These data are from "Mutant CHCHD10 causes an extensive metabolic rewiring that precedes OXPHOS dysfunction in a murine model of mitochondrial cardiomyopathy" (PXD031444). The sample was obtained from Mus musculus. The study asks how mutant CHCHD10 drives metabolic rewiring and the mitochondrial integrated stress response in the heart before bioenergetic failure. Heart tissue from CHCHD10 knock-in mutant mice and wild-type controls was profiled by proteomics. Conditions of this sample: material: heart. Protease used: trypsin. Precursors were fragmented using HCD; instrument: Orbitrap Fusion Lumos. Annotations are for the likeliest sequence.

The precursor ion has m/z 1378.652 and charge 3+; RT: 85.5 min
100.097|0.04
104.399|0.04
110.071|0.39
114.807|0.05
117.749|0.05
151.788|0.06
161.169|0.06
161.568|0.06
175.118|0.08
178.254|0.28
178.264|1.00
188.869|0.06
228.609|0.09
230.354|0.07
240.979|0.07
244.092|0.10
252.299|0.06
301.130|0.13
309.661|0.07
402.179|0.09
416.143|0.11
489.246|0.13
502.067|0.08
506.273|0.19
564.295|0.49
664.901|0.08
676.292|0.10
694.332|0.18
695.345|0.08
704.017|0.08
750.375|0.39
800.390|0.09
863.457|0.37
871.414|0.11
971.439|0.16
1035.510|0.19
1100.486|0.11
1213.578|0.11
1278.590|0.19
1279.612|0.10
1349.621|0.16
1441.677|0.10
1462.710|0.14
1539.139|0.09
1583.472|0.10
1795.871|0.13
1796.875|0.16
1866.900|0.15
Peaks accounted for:
y1 +R: 175.118
y4 +PFS: 506.273
y6 +GM: 694.332
y8 +NY: 971.439
y9 +E: 1100.486
y10 +L: 1213.578
y12 +VE: 1441.677
y16: 1795.871
y17 +A: 1866.900
b3 +(+304.21)-GSD: 564.295
b4 +W: 750.375
b5 +L: 863.457
b7 +GD: 1035.510
b9 +QD: 1278.590
b10 +A: 1349.621
b11 +I: 1462.710
b12²⁺ +H: 800.390
y4-NH3: 489.246
int. DQ: 244.092
int. HY: 301.130
int. GDQD: 416.143
imm(H): 110.071
y16 isotope: 1796.875
Rank 1: (+304.21)-GSDWLGDQDAIHYM(+15.99)TEQAPASVVELENYGMPFSR 0.99
Molecular formula: C175[13C]7H270N44[15N]2O60S2
Calculated monoisotopic mass: 4132.9107 Da
Explained intensity: 59%
Bonds covered: 17 of 33
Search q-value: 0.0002
Source protein: Succinate dehydrogenase [ubiquinone] flavoprotein subunit, mitochondrial (Sdha, Q8K2B3)
Position in protein: 129-162
Precursor neutral mass: 4132.934 Da
Order taken from the database: G1-D3, G6-D7, Q8-D9, Y13-Q17, P19-V22, V23-E24, N27-Y28, G29-M30, P31-S33